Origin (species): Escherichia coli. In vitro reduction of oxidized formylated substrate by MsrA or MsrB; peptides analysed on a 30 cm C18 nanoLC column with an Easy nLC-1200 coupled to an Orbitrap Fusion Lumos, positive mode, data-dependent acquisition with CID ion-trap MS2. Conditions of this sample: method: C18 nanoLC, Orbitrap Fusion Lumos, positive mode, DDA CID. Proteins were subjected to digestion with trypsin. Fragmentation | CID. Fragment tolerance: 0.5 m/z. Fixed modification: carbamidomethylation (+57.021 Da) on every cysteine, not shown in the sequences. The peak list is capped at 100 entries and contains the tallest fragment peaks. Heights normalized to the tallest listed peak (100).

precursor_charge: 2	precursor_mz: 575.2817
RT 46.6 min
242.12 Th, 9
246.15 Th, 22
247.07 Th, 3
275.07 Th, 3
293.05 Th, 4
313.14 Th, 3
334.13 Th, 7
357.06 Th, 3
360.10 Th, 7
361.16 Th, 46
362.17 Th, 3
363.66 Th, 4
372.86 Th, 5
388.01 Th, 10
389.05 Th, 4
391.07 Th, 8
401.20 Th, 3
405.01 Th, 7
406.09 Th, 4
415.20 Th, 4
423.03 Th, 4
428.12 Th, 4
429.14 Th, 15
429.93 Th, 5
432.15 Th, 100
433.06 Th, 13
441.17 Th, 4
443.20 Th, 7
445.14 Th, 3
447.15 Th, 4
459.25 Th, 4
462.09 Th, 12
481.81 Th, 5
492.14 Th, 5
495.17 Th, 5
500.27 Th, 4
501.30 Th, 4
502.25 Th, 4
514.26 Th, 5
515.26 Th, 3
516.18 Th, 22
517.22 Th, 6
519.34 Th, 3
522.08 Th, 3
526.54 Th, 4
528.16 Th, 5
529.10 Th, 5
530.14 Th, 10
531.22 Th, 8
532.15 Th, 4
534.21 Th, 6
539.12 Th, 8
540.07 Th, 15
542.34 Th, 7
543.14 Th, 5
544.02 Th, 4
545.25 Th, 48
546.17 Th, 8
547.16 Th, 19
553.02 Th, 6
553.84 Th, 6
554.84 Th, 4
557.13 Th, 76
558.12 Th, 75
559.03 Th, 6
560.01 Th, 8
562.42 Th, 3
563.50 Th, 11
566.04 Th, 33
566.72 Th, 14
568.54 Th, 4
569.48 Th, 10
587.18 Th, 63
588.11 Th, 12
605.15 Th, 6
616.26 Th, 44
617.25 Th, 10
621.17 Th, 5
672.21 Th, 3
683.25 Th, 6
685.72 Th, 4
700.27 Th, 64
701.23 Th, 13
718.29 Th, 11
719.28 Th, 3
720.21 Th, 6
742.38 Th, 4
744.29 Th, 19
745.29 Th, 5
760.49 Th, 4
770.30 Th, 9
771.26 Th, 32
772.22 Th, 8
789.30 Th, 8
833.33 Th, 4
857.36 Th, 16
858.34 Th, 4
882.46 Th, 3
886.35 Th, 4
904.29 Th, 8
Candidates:
#1 EM(diox)IQALADAR (fairly confident, 85%)
Theoretical neutral mass: 1148.5496 Da; Precursor mass error: -0.6 ppm; Protein's organism: Escherichia coli
Annotation: {"246.15": "y2", "275.07": "b2-H2O", "293.05": "b2", "361.16": "y3", "362.17": "y3 isotope", "388.01": "b3-H2O", "389.05": "b3-H2O isotope", "429.14": "y8++", "432.15": "y4", "433.06": "y4 isotope", "516.18": "b4-H2O", "534.21": "b4", "545.25": "y5", "546.17": "y5 isotope", "566.04": "parent-H2O++", "587.18": "b5-H2O", "588.11": "b5-H2O isotope", "605.15": "b5", "616.26": "y6", "617.25": "y6 isotope", "700.27": "b6-H2O", "718.29": "b6", "719.28": "b6 isotope", "744.29": "y7", "745.29": "y7 isotope", "771.26": "b7-H2O", "789.30": "b7", "857.36": "y8", "858.34": "y8 isotope", "886.35": "b8-H2O", "904.29": "b8"}